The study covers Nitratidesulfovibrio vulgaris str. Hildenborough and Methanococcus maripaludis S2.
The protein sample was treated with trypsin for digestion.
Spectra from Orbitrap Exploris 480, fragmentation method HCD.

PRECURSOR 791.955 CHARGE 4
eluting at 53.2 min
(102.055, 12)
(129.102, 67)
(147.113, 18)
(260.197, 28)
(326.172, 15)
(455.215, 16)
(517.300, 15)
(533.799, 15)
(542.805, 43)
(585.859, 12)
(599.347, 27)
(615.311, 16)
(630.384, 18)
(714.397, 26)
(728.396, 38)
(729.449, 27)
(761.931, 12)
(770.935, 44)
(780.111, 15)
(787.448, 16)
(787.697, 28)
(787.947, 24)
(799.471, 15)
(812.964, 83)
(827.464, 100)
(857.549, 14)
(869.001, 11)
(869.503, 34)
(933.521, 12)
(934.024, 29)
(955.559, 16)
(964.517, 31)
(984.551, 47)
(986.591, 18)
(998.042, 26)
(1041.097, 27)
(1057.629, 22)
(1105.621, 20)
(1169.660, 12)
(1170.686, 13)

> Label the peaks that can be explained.
y1 147.113; y2 260.197; y5 517.300; y6 630.384; y7 729.449; y8 857.549; y9 986.591; y10 1057.629; y11++ 585.859; y15++ 812.964; y16++ 869.503; y17++ 934.024; y18++ 984.551; y19++ 1041.097; y20++ 1105.621; y21++ 1169.660; y21+++ 780.111; b5 615.311; b6 728.396; b7 827.464; b8 955.559; b9++ 542.805; b10++ 599.347; b12++ 714.397; b13++ 770.935; b15++ 869.001; b16++ 933.521; b17++ 998.042; y1-H2O 129.102; b9-H2O++ 533.799; b13-H2O++ 761.931; a7 799.471; parent-H2O++++ 787.448; parent-NH3++++ 787.697; internal PVE 326.172; internal PVEE 455.215; E immonium 102.055; parent-NH3++++ isotope 787.947

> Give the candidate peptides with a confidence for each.
1. RLSEELVKELTELPVEELAEKVIAGEIK | 99%

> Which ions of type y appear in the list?
y1, y2, y5, y6, y7, y8, y9, y10, y11, y15, y16, y17, y18, y19, y20 and y21.

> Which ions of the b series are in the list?
b5, b6, b7, b8, b9, b10, b12, b13, b15, b16 and b17.

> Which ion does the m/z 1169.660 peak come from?
At m/z 1169.660 the ion is y21++, which denotes the last 21 residues (KELTELPVEELAEKVIAGEIK), charge 2+.

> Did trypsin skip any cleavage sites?
The number of missed sites is 3: after R1, K8 and K21.